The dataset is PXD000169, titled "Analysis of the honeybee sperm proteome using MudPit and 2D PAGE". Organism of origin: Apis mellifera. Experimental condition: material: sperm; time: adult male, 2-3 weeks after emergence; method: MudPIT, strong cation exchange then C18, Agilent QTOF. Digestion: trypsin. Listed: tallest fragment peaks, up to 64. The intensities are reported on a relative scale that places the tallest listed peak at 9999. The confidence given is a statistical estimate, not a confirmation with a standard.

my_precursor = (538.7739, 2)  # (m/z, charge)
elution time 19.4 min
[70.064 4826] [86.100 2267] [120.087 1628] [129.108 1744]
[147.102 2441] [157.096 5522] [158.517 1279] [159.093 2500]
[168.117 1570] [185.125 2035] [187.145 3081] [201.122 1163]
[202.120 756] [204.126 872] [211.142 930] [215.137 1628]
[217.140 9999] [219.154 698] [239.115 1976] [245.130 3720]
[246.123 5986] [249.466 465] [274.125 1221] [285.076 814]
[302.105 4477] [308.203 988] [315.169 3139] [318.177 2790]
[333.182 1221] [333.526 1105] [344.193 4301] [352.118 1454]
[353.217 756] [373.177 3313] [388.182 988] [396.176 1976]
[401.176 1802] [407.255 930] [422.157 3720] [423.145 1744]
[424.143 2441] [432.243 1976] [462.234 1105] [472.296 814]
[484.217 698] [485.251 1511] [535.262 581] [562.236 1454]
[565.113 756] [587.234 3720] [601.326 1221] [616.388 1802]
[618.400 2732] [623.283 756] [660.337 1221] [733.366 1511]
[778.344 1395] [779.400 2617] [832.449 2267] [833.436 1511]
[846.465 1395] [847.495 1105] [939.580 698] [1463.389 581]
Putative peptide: PFVWDVEGK, 99%
Monoisotopic mass: 1075.5338 Da
Precursor mass error: -0.6 ppm
Backbone bonds with an ion: 5 of 8
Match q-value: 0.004
Protein: Ornithine aminotransferase, mitochondrial (410582, A0A7M7IW91)
Location: 57-65
Organism: Apis mellifera
Stretches of unproven order: P1-F2, W4-D5, G8-K9
Fragment annotation:
y2 +GK: 204.126
y3 +E: 333.182
y4 +V: 432.243
y6 +WD: 733.366
y7 +V: 832.449
b2 +PF: 245.130
b3 +V: 344.193
y3-H2O: 315.169
a2: 217.140
immonium P: 70.064
immonium W: 159.093